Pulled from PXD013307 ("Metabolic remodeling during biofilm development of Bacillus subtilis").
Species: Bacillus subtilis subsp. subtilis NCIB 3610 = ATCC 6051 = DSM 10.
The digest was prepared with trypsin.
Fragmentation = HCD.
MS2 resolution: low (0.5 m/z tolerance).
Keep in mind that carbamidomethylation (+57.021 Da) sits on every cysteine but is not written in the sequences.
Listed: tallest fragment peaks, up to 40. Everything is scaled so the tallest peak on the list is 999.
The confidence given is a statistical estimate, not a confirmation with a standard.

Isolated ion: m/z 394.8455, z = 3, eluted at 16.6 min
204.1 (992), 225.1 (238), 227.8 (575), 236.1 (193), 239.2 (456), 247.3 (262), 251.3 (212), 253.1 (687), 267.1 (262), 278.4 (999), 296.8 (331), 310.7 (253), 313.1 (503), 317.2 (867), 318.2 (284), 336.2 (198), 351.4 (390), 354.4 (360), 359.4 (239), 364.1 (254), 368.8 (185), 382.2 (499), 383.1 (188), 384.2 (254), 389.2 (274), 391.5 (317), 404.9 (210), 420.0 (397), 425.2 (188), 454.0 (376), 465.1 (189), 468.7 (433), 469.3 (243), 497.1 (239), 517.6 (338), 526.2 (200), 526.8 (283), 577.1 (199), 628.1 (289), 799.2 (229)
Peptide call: MDHEDTHLGK
Match confidence: almost certain, 99%
Modifications: none; Mass error: +1.0 ppm; Matched intensity: 47%; Species: Bacillus subtilis; Precursor neutral mass: 1181.515 Da; Residues whose order the peaks leave open: E4-D5, G9-K10
Peaks accounted for: 204.1 = y2; 227.8 = y4++; 247.3 = b2; 278.4 = y5++; 313.1 = y8+++; 317.2 = y3; 351.4 = y9+++; 384.2 = b3; 389.2 = precursor-H2O+++; 454.0 = y4; 468.7 = y8++; 526.2 = y9++; 628.1 = b5; 799.2 = y7